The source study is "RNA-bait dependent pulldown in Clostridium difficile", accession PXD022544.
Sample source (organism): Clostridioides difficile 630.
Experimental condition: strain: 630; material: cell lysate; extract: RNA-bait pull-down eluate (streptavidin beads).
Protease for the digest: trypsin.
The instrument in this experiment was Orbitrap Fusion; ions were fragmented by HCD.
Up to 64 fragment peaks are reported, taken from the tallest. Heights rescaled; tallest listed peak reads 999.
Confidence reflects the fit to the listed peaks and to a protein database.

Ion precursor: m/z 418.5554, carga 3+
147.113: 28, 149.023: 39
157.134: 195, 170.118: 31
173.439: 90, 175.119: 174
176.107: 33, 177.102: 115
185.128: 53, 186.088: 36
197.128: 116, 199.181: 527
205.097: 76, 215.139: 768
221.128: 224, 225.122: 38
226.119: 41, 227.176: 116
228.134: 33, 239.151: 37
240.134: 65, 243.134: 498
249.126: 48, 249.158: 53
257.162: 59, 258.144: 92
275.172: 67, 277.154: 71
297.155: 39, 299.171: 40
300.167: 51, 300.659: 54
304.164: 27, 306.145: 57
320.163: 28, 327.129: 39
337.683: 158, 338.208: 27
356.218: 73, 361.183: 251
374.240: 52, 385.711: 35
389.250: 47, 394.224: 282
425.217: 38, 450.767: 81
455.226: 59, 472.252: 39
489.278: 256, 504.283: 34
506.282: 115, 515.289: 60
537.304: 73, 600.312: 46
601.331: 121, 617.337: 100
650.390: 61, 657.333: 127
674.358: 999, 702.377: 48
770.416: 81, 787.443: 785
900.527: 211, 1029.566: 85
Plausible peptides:
- TFGFVTPDNKK [0.90]
Mods: none | Theoretical neutral mass: 1252.6452 Da | Mass error: -0.7 ppm | Share of listed intensity explained: 7% | Protein: Ribonuclease R (rnr, Q185A2) | Protein positions: 148-158 | Observed mass: 1252.644 Da | Order taken from the database: T1-F2, F4-V5, N9-K10
Fragment annotation: a2 at 221.128, y5 at 601.331, b3 at 306.145, b2 at 249.126, y6 at 702.377, y3 at 389.250, y4 at 504.283, y1 at 147.113
Likely also present: IIEILGQKGER, charge 3, m/z 419.25; its peaks: y1 at 175.119, b2 at 227.176, y2 at 304.164, b3 at 356.218, y3 at 361.183, y4 at 489.278, y5 at 617.337, y6 at 674.358, y7 at 787.443, y8 at 900.527, y9 at 1029.566